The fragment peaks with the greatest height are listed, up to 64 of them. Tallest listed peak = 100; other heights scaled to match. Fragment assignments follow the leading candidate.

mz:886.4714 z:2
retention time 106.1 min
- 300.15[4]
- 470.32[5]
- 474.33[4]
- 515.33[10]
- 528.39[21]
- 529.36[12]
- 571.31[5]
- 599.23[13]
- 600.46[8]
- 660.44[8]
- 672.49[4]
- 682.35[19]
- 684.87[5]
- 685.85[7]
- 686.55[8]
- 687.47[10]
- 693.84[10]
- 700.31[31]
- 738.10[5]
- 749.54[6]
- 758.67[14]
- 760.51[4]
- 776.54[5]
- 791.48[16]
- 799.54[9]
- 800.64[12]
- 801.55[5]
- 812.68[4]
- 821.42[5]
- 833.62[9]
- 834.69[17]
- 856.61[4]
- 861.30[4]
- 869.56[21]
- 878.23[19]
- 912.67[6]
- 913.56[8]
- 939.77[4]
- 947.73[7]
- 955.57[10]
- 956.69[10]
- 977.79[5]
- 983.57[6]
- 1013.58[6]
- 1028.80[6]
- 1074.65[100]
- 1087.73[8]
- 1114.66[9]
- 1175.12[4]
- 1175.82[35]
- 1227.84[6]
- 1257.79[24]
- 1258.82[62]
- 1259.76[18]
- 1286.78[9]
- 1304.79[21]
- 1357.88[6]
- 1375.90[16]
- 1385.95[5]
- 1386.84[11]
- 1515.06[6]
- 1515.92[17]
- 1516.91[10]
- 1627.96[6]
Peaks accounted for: b4 515.33, y4 528.39, y5 599.23, y6 686.55, y12^2 693.84, y7 799.54, y8 912.67, b8-H2O 955.57, y9 1013.58, b11-NH3 1227.84, y11 1257.79, y12 1385.95, y13 1515.06
Candidate sequences:
* (+57.02)-TVEQPFTILSAPHFK | tentative, 60%
* TVE(+57.02)QPFTILSAPHFK | speculative, 5%
The doubt is over which residue is modified.
Precursor neutral mass: 1770.928 Da

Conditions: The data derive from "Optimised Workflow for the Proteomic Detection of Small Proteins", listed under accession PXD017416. The sample was obtained from Bacillus subtilis subsp. subtilis str. 168. Recorded for this sample: strain: 168 trp+; material: cells; extract: trypsin digest; method: LTQ Orbitrap Elite, CID. enzyme=trypsin. Tandem mass spectra were obtained by CID. MS2 resolution: low (0.5 m/z tolerance).